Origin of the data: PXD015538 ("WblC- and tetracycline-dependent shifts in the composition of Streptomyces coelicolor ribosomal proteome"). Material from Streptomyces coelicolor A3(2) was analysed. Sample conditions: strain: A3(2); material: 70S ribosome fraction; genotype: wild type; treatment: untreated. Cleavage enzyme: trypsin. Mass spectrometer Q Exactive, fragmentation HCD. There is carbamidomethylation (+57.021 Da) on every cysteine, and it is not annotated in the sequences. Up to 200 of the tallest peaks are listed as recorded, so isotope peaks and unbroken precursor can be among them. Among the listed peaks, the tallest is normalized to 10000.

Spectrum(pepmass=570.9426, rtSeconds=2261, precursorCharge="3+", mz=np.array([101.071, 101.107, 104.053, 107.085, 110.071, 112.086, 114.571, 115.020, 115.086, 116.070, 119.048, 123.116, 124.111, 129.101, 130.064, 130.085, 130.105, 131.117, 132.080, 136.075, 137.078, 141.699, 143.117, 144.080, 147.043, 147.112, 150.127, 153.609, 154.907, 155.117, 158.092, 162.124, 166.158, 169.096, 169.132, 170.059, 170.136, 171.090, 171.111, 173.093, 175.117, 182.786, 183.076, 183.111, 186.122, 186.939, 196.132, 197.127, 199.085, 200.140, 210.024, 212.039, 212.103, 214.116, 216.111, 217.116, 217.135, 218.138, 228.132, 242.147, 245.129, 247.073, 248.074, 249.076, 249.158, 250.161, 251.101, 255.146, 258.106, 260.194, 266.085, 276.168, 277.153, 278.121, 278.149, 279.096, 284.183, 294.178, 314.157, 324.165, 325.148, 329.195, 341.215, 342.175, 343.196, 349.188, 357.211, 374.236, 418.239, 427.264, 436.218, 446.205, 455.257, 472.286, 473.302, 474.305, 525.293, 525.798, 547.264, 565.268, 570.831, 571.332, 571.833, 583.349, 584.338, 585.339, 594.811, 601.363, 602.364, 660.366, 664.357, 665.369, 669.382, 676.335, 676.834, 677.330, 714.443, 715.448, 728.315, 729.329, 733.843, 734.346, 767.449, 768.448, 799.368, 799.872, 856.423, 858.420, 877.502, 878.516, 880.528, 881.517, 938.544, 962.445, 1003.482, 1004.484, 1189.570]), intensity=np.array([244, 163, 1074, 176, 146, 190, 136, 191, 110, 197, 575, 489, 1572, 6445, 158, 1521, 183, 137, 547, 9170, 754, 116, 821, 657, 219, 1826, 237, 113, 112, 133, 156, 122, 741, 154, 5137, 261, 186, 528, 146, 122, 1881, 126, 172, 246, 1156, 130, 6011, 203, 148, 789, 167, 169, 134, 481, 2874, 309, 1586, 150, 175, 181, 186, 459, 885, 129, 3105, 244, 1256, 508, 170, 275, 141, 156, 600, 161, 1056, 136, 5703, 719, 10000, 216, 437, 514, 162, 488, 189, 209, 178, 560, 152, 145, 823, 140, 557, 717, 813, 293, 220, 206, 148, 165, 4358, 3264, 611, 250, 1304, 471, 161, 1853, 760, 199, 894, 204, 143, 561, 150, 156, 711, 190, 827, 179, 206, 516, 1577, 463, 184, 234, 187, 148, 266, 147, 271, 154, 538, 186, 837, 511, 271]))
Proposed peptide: LMDYGKFKYESAMK (very high, 99%)
Molecular formula: C78H119N17O22S2
Calculated mass: 1709.8157 Da
Bond coverage: 12 of 13
Source protein: Translation initiation factor IF-3 (infC, O88060)
Position in protein: 59-72
Taxon: Streptomyces coelicolor
Residues whose order the peaks leave open: G5-K6
Assignments: 101.107 = immonium K, 104.053 = immonium M, 129.101 = y1-H2O+, 130.085 = y1-NH3+, 130.105 = y1-H2O+ iso1, 136.075 = immonium Y, 137.078 = immonium Y iso1, 147.112 = y1+, 217.135 = a2+, 218.138 = a2+ iso1, 245.129 = b2+, 278.149 = y2+, 349.188 = y3+, 436.218 = y4+, 547.264 = y5-H2O+, 565.268 = y5+, 594.811 = y10++, 676.335 = y11++, 676.834 = y11++ iso1, 677.330 = y11++ iso2, 728.315 = y6+, 733.843 = y12++, 799.368 = y13++, 799.872 = y13++ iso1, 856.423 = y7+, 1003.482 = y8+, 1004.484 = y8+ iso1